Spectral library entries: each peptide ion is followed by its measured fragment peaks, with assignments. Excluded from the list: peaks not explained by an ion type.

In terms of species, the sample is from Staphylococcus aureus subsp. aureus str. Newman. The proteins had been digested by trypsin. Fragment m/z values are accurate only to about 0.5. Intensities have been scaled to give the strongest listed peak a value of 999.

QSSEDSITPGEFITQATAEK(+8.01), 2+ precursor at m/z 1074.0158
527.4; 41 y5
547.3; 63 b5
616.5; 44 b6-H2O
729.4; 69 b7-H2O
756.6; 45 y7
757.5; 46 y14^2
830.5; 132 b8-H2O
831.4; 158 b8-NH3
848.5; 78 b8
869.7; 38 y8
945.6; 27 b9
1016.7; 81 y9
1113.7; 23 b11-H2O
1282.7; 42 y12-NH3
1299.8; 999 y12
1300.8; 525 y12+i
1400.8; 528 y13
1401.8; 443 y13+i
1716.0; 27 y16
How sure: confident

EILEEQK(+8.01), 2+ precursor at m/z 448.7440
155.1; 25 y1
215.2; 32 a2
225.1; 39 b2-H2O
243.1; 81 b2
265.2; 35 y2-H2O
266.2; 36 y2-NH3
283.2; 49 y2
327.6; 215 y5^2
338.2; 209 b3-H2O
412.3; 325 y3
439.5; 999 precursor-H2O^2
467.3; 153 b4-H2O
523.3; 66 y4-H2O
541.4; 413 y4
596.3; 63 b5-H2O
654.4; 184 y5
742.5; 23 b6
767.6; 25 y6
How sure: confident

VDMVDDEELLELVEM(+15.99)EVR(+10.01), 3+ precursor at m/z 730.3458
284.2; 61 y2
395.0; 55 y6^2
413.2; 151 y3
445.3; 75 b4
451.4; 90 y7^2
560.3; 441 y4 or b5
572.4; 48 y9^2
644.7; 347 b11^2
689.3; 999 y5
690.4; 166 y5+i
701.6; 183 b12^2
751.0; 169 b13^2
788.5; 588 y6
789.4; 178 y6+i
815.7; 96 y13^2 or b14^2
872.9; 194 y14^2
889.1; 84 b15^2
901.6; 366 y7
902.8; 98 y7+i
922.8; 145 y15^2
953.8; 343 b16^2
988.2; 434 y16^2
1003.2; 334 b17^2
1030.6; 141 y8
1045.9; 96 y17^2
1159.6; 216 b10
1160.5; 135 b10+i
1288.6; 662 b11
1289.6; 234 b11+i
1383.7; 67 b12-H2O
1401.7; 141 b12
1402.7; 82 b12+i
1500.9; 53 b13
1502.1; 40 b13+i
How sure: confident